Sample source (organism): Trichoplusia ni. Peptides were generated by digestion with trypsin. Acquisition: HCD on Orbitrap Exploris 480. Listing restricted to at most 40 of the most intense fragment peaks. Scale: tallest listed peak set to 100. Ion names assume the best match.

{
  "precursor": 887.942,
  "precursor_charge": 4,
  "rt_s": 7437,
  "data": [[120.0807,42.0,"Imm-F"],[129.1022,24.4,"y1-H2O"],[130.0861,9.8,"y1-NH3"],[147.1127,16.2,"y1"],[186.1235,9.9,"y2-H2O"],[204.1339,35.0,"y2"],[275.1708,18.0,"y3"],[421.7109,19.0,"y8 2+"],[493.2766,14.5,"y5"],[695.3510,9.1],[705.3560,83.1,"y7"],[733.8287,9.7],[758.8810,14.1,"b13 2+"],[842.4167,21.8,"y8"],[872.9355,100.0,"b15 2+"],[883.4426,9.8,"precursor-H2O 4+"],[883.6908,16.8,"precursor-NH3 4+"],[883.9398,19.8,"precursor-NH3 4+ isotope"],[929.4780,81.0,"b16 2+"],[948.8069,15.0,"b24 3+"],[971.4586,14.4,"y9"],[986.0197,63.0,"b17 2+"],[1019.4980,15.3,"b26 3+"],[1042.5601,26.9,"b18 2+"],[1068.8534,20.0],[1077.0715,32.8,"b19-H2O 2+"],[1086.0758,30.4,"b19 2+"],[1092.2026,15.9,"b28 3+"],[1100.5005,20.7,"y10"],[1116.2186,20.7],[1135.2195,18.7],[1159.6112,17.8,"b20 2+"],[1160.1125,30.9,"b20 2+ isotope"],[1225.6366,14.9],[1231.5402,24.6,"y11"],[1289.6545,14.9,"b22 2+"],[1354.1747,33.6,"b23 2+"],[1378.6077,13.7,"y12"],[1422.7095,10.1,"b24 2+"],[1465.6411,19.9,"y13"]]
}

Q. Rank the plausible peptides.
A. [+42.0106]-SAVITRC[+57.0215]RVSSEQLDLLLSFMEEHPDFAAGK 99%

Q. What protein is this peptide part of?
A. Regulatory protein zeste (LOC113498421, A0A7E5W0Y7), residues 2 to 32.

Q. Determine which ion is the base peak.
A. The peak at m/z 872.9355 comes from b15 2+, that is, the first 15 residues (SAVITRCRVSSEQLD), charge 2+.